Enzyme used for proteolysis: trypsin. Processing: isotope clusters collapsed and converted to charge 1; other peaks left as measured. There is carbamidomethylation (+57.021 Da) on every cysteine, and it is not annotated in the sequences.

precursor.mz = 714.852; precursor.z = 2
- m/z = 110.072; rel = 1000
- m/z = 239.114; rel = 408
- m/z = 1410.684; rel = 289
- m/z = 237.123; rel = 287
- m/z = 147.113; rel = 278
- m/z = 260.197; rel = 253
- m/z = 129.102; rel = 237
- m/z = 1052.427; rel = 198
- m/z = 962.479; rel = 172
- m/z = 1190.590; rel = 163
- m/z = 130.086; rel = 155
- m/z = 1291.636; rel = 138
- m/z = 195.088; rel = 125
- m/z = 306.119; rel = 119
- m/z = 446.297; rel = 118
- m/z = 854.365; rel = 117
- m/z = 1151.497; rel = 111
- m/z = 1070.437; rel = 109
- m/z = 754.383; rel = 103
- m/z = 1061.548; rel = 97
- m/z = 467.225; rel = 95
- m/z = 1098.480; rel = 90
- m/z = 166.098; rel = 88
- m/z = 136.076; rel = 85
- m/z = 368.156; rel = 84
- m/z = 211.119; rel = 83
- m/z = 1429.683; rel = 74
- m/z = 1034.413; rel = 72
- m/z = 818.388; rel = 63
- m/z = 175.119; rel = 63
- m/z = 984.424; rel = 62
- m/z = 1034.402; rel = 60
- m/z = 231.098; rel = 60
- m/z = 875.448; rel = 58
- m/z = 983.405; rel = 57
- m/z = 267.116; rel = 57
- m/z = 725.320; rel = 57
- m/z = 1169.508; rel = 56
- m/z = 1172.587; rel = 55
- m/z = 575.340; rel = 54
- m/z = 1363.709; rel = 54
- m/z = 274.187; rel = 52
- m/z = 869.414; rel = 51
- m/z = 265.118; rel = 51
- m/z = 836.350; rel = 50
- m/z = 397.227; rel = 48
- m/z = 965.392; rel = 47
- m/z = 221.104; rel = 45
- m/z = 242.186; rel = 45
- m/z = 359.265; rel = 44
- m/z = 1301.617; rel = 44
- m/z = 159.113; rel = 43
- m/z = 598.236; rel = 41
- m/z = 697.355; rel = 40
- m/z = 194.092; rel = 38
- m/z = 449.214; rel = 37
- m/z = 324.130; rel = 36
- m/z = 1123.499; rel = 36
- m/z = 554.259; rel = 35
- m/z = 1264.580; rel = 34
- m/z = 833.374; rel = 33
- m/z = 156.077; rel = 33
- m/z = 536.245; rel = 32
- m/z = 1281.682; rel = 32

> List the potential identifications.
{"HTEVSGNEESVLK": "secure"}

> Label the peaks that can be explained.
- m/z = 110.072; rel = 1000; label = imm(H)
- m/z = 239.114; rel = 408; label = b2
- m/z = 1410.684; rel = 289; label = unknown
- m/z = 237.123; rel = 287; label = unknown
- m/z = 147.113; rel = 278; label = y1
- m/z = 260.197; rel = 253; label = y2
- m/z = 129.102; rel = 237; label = y1-H2O
- m/z = 1052.427; rel = 198; label = b10-H2O
- m/z = 962.479; rel = 172; label = y9
- m/z = 1190.590; rel = 163; label = y11
- m/z = 130.086; rel = 155; label = y1-NH3
- m/z = 1291.636; rel = 138; label = y12
- m/z = 195.088; rel = 125; label = unknown
- m/z = 306.119; rel = 119; label = unknown
- m/z = 446.297; rel = 118; label = y4
- m/z = 854.365; rel = 117; label = b8
- m/z = 1151.497; rel = 111; label = b11-H2O
- m/z = 1070.437; rel = 109; label = b10
- m/z = 754.383; rel = 103; label = unknown
- m/z = 1061.548; rel = 97; label = y10
- m/z = 467.225; rel = 95; label = b4
- m/z = 1098.480; rel = 90; label = unknown
- m/z = 166.098; rel = 88; label = unknown
- m/z = 136.076; rel = 85; label = unknown
- m/z = 368.156; rel = 84; label = b3
- m/z = 211.119; rel = 83; label = a2
- m/z = 1429.683; rel = 74; label = unknown
- m/z = 1034.413; rel = 72; label = unknown
- m/z = 818.388; rel = 63; label = unknown
- m/z = 175.119; rel = 63; label = unknown
- m/z = 984.424; rel = 62; label = unknown
- m/z = 1034.402; rel = 60; label = unknown
- m/z = 231.098; rel = 60; label = internal-TE
- m/z = 875.448; rel = 58; label = y8
- m/z = 983.405; rel = 57; label = b9
- m/z = 267.116; rel = 57; label = unknown
- m/z = 725.320; rel = 57; label = b7
- m/z = 1169.508; rel = 56; label = b11
- m/z = 1172.587; rel = 55; label = y11-H2O
- m/z = 575.340; rel = 54; label = y5
- m/z = 1363.709; rel = 54; label = unknown
- m/z = 274.187; rel = 52; label = unknown
- m/z = 869.414; rel = 51; label = unknown
- m/z = 265.118; rel = 51; label = unknown
- m/z = 836.350; rel = 50; label = b8-H2O
- m/z = 397.227; rel = 48; label = unknown
- m/z = 965.392; rel = 47; label = b9-H2O
- m/z = 221.104; rel = 45; label = b2-H2O
- m/z = 242.186; rel = 45; label = y2-H2O
- m/z = 359.265; rel = 44; label = y3
- m/z = 1301.617; rel = 44; label = unknown
- m/z = 159.113; rel = 43; label = unknown
- m/z = 598.236; rel = 41; label = unknown
- m/z = 697.355; rel = 40; label = unknown
- m/z = 194.092; rel = 38; label = unknown
- m/z = 449.214; rel = 37; label = b4-H2O
- m/z = 324.130; rel = 36; label = unknown
- m/z = 1123.499; rel = 36; label = unknown
- m/z = 554.259; rel = 35; label = b5
- m/z = 1264.580; rel = 34; label = b12-H2O
- m/z = 833.374; rel = 33; label = unknown
- m/z = 156.077; rel = 33; label = unknown
- m/z = 536.245; rel = 32; label = b5-H2O
- m/z = 1281.682; rel = 32; label = unknown

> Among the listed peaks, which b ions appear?
b2, b3, b4, b5, b7, b8, b9, b10 and b11.